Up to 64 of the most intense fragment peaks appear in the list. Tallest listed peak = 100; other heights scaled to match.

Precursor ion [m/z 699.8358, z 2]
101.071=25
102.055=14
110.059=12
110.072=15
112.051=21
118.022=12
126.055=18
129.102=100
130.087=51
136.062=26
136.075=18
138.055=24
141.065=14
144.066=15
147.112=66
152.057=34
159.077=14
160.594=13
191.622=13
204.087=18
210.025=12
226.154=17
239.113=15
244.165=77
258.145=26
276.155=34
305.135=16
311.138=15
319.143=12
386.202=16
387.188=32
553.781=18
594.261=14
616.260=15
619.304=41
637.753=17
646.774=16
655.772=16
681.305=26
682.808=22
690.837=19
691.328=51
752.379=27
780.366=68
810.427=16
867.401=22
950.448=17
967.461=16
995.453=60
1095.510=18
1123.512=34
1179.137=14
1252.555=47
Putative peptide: YERTMVSQQEK
Confidence in the match: 99%
Chemical formula: C58H95N17O21S | Intensity explained: 58% | Bond coverage: 8 of 10 | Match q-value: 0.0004 | Protein: ATP-binding cassette sub-family D member 3 (ABCD3, P28288) | Organism: Homo sapiens | Precursor neutral mass: 1397.657 Da | Stretches of unproven order: Y1-E2, T4-M5
Fragment assignments:
y1	147.11
y2	276.16
y5	619.30
y8	950.45
y9++	553.78
b5	681.31
b6	780.37
b7	867.40
b8	995.45
b9	1123.51
b10	1252.56
y1-H2O	129.10
y1-NH3	130.09
y2-H2O	258.15
y3-H2O	386.20
y3-NH3	387.19
a8	967.46
precursor-H2O++	690.84
precursor-NH3++	691.33
immonium Q	101.07
immonium E	102.06
immonium Y	136.08

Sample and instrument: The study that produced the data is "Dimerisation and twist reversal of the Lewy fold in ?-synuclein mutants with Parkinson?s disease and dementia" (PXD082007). The sample was taken from Homo sapiens. The sample: material: brain; extract: sarkosyl-insoluble fraction; method: label-free LC-MS/MS, Q Exactive Plus. Proteolysis was carried out with trypsin. Fragmentation was done with HCD.